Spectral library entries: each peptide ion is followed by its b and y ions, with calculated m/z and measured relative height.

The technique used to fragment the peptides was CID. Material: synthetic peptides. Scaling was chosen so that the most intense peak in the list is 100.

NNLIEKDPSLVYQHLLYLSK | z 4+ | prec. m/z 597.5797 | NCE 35
229.093:15 b2
342.177:26 b3
414.217:12 b7^2
421.908:3 y10^3
455.261:7 b4
459.603:7 y11^3
462.743:3 b8^2
501.293:1 y8^2
506.259:5 b9^2
510.292:2 y4
520.964:54 y13^3
559.307:4 y14^3
562.801:7 b10^2
582.824:24 y9^2
584.304:25 b5
588.981:64 b15^3
612.335:2 b11^2
623.376:4 y5
626.676:3 b16^3
632.358:33 y10^2
645.019:35 y16^3
681.030:5 b17^3
682.714:100 y17^3
688.900:21 y11^2
712.399:1 b6
720.409:76 y18^3
732.417:14 y12^2
736.460:2 y6
747.735:2 b19^3
757.896:4 b13^2
780.943:29 y13^2
826.426:1 b14^2
827.426:10 b7
838.456:4 y14^2
873.519:1 y7
902.504:2 y15^2
1011.511:2 b9

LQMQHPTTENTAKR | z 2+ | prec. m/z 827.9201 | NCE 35
242.150:2 b2
373.190:2 b3
374.251:1 y3
501.249:2 b4
509.270:1 y9^2
577.799:6 y10^2
589.342:6 y5
638.308:29 b5
707.349:15 y12^2
718.384:3 y6
771.378:2 y13^2
819.432:18 y7
920.480:5 y8
937.456:1 b8
1017.532:100 y9
1066.499:3 b9
1154.591:25 y10
1282.650:2 y11
1352.626:2 b12
1413.690:4 y12
1480.721:8 b13

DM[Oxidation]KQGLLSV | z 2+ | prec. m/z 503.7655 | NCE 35
205.118:66 y2
263.070:25 b2
318.202:27 y3
372.734:4 y7^2
391.165:9 b3
401.710:13 b7^2
431.286:24 y4
445.226:89 b8^2
446.252:11 y8^2
488.308:7 y5
519.223:12 b4
576.245:5 b5
616.366:24 y6
689.329:43 b6
744.461:64 y7
802.413:100 b7
889.445:6 b8

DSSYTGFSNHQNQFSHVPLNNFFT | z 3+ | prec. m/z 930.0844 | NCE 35
267.134:1 y2
733.800:1 b13^2
758.299:1 b7
782.881:1 y13^2
807.334:2 b14^2
850.850:2 b15^2
852.425:7 y7
919.380:6 b16^2
968.914:27 b17^2
972.461:1 y16^2
1015.977:4 y17^2
1017.440:3 b18^2
1073.983:14 b19^2
1089.511:2 y18^2
1118.022:7 y19^2
1131.004:16 b20^2
1168.546:7 y20^2
1188.025:35 b21^2
1261.560:100 b22^2
1335.094:5 b23^2

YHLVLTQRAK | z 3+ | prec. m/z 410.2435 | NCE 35
147.113:2 y1
251.658:2 y4^2
301.130:67 b2
302.182:17 y5^2
358.724:10 y6^2
364.211:2 b6^2
374.251:4 y3
414.214:3 b3
464.801:100 y8^2
502.310:11 y4
506.290:4 b8^2
513.282:8 b4
533.330:29 y9^2
541.809:7 b9^2
603.357:14 y5
626.366:5 b5
716.441:7 y6
815.510:1 y7